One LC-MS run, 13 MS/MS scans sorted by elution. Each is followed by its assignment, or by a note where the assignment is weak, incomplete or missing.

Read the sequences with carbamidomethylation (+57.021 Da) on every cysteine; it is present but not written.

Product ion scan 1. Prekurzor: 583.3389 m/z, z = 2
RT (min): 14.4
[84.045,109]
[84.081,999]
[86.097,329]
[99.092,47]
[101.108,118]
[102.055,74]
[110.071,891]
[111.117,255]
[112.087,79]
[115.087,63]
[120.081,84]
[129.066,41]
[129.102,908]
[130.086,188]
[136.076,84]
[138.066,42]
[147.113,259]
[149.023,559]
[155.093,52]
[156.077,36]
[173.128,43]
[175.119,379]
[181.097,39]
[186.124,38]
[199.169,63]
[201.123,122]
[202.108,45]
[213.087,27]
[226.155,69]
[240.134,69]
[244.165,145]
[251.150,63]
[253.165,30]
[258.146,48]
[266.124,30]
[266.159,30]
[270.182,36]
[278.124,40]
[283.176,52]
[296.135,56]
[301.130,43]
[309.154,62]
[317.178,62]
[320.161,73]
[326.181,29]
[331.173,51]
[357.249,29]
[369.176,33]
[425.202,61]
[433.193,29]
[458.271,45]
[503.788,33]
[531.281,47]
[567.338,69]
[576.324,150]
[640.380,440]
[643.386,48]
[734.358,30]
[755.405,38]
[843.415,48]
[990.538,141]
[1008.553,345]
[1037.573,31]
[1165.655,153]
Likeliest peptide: KGPKDPTVPAR
Posterior probability: 75%
Not ruled out: nothing close
Measured neutral mass: 1164.663 Da
Matched peaks:
m/z 84.081: immonium K-17
m/z 101.108: a1
m/z 112.087: immonium R-17
m/z 175.119: y1
m/z 186.124: b2
m/z 283.176: b3
m/z 326.181: y3-17
m/z 640.380: y6
m/z 755.405: y7
m/z 1037.573: y10

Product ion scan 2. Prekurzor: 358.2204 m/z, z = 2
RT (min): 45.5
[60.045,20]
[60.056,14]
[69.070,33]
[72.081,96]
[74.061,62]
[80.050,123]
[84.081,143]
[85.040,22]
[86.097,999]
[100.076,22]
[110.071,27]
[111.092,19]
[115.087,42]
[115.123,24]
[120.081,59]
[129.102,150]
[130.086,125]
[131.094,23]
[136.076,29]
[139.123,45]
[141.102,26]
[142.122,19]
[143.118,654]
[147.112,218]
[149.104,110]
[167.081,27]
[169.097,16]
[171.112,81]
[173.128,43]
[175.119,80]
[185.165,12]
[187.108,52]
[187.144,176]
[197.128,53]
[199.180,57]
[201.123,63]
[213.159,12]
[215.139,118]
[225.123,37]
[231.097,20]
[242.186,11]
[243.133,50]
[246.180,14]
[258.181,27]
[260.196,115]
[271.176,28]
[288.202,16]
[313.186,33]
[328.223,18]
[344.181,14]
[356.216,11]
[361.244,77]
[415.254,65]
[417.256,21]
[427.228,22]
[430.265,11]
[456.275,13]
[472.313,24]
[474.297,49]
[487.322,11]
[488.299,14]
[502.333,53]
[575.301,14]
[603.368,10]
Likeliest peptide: unassigned
Measured neutral mass: 714.426 Da

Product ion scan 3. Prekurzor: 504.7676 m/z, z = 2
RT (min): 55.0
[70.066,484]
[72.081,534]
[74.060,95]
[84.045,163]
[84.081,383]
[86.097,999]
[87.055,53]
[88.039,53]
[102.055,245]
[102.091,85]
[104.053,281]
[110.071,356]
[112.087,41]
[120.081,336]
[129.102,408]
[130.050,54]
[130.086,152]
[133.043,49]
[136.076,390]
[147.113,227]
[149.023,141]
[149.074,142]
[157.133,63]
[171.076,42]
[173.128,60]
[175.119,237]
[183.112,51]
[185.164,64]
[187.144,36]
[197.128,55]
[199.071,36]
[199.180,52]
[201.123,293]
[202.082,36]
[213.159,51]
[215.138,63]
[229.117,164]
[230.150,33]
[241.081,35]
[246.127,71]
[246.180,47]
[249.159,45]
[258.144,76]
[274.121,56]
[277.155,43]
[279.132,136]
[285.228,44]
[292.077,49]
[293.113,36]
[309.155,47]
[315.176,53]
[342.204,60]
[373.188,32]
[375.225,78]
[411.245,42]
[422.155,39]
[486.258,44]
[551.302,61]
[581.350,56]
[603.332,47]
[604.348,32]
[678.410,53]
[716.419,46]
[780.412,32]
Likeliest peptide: VELYEEVK
Posterior probability: 65%
Not ruled out: nothing close
Measured neutral mass: 1007.521 Da
Matched peaks:
m/z 72.081: immonium V
m/z 84.045: immonium E-18
m/z 84.081: immonium K-17
m/z 86.097: immonium L/I
m/z 102.055: immonium E
m/z 129.102: y1-18
m/z 130.086: y1-17
m/z 136.076: immonium Y
m/z 147.113: y1
m/z 201.123: a2
m/z 229.117: b2
m/z 246.180: y2
m/z 342.204: b3
m/z 375.225: y3
m/z 422.155: int(YEE)
m/z 486.258: y4-18
m/z 780.412: y6

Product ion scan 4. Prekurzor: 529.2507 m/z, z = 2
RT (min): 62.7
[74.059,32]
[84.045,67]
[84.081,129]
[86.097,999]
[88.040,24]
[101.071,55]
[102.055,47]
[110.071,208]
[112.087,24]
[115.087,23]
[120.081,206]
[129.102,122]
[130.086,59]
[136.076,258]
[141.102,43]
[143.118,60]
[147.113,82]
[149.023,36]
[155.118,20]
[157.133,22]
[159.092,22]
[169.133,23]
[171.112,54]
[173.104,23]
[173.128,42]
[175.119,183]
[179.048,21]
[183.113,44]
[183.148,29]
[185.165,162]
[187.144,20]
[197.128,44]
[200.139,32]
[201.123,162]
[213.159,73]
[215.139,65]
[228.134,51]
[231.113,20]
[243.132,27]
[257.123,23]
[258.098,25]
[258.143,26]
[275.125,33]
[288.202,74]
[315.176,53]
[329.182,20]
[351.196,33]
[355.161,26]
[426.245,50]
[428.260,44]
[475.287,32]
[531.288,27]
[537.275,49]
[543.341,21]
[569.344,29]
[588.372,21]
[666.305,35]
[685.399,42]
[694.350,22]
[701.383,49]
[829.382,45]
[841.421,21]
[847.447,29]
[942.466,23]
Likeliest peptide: DLYEQYAR
Posterior probability: 50%
Not ruled out: nothing close
Measured neutral mass: 1056.487 Da
Matched peaks:
m/z 84.045: immonium E-18
m/z 86.097: immonium L/I
m/z 88.040: a1
m/z 101.071: immonium Q
m/z 102.055: immonium E
m/z 112.087: immonium R-17
m/z 136.076: immonium Y
m/z 175.119: y1
m/z 201.123: a2
m/z 537.275: y4
m/z 829.382: y6
m/z 942.466: y7

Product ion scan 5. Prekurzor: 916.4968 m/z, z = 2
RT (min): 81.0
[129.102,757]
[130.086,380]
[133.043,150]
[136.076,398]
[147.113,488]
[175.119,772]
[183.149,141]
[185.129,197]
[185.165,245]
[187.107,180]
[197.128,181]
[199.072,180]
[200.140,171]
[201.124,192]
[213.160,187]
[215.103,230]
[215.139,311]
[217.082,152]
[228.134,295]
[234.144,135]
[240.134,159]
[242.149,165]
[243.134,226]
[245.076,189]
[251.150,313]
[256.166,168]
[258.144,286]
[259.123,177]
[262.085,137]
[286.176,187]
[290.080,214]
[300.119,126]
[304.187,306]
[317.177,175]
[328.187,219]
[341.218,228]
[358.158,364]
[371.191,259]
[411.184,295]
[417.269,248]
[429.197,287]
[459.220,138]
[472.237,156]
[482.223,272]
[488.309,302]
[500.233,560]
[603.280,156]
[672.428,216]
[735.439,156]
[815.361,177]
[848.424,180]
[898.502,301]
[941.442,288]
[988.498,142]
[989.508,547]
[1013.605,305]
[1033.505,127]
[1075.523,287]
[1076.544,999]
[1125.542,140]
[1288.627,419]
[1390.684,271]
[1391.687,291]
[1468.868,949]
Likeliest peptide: unidentified
Measured neutral mass: 1830.979 Da

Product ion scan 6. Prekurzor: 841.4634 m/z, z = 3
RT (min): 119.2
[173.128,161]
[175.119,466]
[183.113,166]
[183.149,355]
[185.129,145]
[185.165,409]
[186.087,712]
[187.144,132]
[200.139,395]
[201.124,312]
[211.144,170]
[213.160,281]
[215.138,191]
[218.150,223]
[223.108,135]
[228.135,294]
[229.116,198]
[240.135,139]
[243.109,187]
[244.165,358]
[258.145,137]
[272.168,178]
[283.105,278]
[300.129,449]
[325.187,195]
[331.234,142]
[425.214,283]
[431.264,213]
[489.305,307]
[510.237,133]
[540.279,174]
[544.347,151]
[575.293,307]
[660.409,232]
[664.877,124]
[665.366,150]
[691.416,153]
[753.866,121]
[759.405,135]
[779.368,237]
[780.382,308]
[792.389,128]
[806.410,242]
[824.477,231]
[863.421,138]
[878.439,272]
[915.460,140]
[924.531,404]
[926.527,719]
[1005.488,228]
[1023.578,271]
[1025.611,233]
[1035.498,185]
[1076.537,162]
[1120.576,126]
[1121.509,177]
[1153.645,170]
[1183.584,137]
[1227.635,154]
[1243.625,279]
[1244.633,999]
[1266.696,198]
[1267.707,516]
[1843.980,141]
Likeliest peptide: no peptide assigned
Measured neutral mass: 2521.368 Da

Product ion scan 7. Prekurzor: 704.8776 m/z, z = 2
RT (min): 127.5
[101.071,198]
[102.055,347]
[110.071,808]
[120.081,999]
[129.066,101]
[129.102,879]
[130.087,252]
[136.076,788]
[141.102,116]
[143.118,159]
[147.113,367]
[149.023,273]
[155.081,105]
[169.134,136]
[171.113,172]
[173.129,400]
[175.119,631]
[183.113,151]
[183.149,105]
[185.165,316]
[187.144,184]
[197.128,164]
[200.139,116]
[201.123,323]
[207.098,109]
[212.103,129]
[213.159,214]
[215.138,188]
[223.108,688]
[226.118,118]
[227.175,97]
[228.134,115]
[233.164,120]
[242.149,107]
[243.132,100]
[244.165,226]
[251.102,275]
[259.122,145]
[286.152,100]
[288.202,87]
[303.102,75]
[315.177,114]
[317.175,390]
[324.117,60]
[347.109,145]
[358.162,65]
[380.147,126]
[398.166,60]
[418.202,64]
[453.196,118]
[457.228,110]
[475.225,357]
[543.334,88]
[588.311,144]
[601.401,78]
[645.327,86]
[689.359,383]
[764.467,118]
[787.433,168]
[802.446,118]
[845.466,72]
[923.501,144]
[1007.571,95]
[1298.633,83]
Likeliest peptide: (ac)-MEVDKYTLIVR
Posterior probability: 50%
Not ruled out: nothing close
Measured neutral mass: 1407.741 Da
Matched peaks:
m/z 102.055: immonium E
m/z 136.076: immonium Y
m/z 175.119: y1
m/z 303.102: b2
m/z 601.401: y5
m/z 764.467: y6
m/z 1007.571: y8

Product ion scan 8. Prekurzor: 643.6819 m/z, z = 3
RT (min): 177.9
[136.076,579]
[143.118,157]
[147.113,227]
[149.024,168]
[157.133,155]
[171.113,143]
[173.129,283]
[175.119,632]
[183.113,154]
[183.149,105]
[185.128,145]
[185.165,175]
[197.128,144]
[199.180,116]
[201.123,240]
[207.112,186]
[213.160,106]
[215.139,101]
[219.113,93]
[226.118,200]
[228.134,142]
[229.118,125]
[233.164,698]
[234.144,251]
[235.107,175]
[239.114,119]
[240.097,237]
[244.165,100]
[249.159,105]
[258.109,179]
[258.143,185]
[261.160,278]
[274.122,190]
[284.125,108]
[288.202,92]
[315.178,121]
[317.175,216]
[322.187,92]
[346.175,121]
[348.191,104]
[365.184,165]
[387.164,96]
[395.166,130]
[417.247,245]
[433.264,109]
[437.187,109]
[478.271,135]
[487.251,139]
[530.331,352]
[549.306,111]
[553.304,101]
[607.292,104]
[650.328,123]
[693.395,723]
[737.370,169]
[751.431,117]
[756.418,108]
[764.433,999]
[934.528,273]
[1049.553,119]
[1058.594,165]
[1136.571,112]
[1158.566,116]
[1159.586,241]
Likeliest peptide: LFFPQHTPADLLALMSK
Posterior probability: 85%
Not ruled out: nothing close
Precursor mass error: +0.5 ppm
Measured neutral mass: 1928.024 Da
Residues the ladder does not order: L1-F2, F3-T7, P8-L12
Matched peaks:
m/z 147.113: y1
m/z 233.164: a2
m/z 234.144: y2
m/z 261.160: b2
m/z 365.184: y3
m/z 478.271: y4
m/z 549.306: y5
m/z 1058.594: y10
m/z 1136.571: b10-18
Probable co-eluting peptide: EQFSTSISDGIAYIIER [z=3] - y1 175.119, b2 258.109, y3 417.247, y4 530.331, y5 693.395, y6 764.433

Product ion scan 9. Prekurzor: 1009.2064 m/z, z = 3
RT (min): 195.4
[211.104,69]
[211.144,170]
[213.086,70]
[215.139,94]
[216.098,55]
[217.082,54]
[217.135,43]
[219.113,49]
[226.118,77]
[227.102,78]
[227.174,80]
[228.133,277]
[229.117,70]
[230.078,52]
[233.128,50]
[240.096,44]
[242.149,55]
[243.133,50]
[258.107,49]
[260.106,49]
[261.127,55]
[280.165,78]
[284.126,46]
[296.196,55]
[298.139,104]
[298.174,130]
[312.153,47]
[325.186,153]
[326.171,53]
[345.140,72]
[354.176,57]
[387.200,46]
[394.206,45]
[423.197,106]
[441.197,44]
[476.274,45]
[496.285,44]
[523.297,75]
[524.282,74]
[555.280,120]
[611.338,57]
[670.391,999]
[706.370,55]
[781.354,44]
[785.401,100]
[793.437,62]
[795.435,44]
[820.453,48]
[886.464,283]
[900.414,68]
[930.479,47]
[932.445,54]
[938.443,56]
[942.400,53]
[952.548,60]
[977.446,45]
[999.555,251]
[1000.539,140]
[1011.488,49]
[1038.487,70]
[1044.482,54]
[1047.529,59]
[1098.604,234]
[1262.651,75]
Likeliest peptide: INPLSLAELCVPISEQYVITDPQQGIK
Posterior probability: 90%
Not ruled out: nothing close
Precursor mass error: +4.4 ppm
Measured neutral mass: 3024.597 Da
Residues the ladder does not order: I1-N2, L4-Y17, P22-K27
Matched peaks:
m/z 211.104: b2-17
m/z 211.144: int(PL)
m/z 213.086: int(DP)
m/z 215.139: int(IT)
m/z 217.082: int(SE)
m/z 226.118: int(PQ)
m/z 228.133: b2
m/z 240.096: int(EQ-18)
m/z 243.133: int(EL)
m/z 258.107: int(EQ)
m/z 260.106: int(CV)
m/z 280.165: int(PLS-18)
m/z 298.174: int(PLS)
m/z 325.186: b3
m/z 345.140: int(SEQ)
m/z 354.176: int(PQQ)
m/z 524.282: int(PQQGI)
m/z 555.280: int(PISEQ)
m/z 611.338: int(PLSLAE)
m/z 670.391: y6
m/z 785.401: y7
m/z 820.453: b8-18
m/z 886.464: y8
m/z 999.555: y9
m/z 1098.604: y10

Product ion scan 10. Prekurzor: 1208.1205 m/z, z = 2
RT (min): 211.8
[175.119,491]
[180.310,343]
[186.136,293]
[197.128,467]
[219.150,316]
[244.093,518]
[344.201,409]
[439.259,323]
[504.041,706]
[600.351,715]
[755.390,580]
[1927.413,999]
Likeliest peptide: not identified
Measured neutral mass: 2414.226 Da

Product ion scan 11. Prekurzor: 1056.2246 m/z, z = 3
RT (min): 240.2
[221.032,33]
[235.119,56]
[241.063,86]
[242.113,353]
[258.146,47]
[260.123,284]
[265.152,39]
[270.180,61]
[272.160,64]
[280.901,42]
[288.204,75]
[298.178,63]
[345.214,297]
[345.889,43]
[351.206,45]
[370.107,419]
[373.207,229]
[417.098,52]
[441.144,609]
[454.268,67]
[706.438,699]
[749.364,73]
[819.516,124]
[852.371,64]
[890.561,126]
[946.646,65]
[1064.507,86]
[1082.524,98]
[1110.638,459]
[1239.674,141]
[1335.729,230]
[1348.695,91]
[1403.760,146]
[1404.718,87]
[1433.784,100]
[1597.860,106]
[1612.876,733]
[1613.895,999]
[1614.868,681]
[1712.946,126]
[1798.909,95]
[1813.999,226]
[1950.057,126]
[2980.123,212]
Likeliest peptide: unassigned
Measured neutral mass: 3165.652 Da

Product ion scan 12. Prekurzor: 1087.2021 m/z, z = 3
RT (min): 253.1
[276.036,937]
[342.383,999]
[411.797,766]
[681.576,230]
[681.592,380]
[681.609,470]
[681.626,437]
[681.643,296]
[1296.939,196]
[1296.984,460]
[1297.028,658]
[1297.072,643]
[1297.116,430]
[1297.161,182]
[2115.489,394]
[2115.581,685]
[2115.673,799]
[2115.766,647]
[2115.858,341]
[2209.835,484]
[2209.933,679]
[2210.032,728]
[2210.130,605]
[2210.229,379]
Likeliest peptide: not identified
Measured neutral mass: 3258.584 Da

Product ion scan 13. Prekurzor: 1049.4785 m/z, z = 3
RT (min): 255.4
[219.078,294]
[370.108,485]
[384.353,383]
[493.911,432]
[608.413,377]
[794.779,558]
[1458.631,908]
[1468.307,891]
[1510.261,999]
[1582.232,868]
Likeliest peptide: VMLM(ox)ACPQLGELYKNTCRM(ox)ADDANGAGK
Posterior probability: 25%
Not ruled out: VM(ox)LM(ox)ACPQLGELYKNTCRMADDANGAGK (20%); VM(ox)LMACPQLGELYKNTCRM(ox)ADDANGAGK (10%)
The fragments leave the site open.
Measured neutral mass: 3145.414 Da
Matched peaks (top candidate):
m/z 1458.631: y26^2+

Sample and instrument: The sample was obtained from Schistosoma mansoni. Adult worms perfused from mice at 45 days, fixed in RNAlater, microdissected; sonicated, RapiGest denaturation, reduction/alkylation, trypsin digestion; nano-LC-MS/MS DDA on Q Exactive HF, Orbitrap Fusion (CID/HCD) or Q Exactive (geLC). enzyme=trypsin.